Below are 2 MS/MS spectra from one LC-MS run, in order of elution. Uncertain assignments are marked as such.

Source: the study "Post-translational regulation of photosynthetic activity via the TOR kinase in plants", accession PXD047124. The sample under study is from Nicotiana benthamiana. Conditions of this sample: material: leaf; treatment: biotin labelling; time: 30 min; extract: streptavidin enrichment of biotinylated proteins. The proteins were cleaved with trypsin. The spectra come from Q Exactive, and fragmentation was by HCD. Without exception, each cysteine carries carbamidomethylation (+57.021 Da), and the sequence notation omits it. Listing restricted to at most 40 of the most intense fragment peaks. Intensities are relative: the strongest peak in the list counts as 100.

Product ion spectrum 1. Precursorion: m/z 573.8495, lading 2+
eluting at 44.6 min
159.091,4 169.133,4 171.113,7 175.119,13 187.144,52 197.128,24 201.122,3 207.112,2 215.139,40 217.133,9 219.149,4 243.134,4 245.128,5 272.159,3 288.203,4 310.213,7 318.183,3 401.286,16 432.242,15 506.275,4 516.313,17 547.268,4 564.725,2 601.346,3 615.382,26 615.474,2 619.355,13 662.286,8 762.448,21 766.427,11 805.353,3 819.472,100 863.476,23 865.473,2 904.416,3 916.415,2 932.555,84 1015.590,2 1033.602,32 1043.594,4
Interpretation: ITLGFVDLLR (prob. 99%)
Theoretical neutral mass: 1145.6808 Da
Share of listed intensity explained: 77%
Order taken from the database: none
Annotation:
m/z 171.113: internal-LG
m/z 175.119: y1
m/z 187.144: a2
m/z 197.128: b2-H2O
m/z 215.139: b2
m/z 272.159: internal-TLG
m/z 288.203: y2
m/z 310.213: b3-H2O
m/z 318.183: internal-LGF
m/z 401.286: y3
m/z 516.313: y4
m/z 615.382: y5
m/z 762.448: y6
m/z 819.472: y7
m/z 932.555: y8
m/z 1015.590: y9-H2O
m/z 1033.602: y9

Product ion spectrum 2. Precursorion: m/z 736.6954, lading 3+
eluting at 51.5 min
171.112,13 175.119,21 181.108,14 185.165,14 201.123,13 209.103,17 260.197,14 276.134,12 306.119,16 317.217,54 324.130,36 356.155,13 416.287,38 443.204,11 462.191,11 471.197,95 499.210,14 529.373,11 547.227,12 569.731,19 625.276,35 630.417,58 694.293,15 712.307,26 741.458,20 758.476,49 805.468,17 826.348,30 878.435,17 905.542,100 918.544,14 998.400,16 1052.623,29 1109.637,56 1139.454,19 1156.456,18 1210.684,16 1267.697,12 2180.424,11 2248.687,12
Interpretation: unknown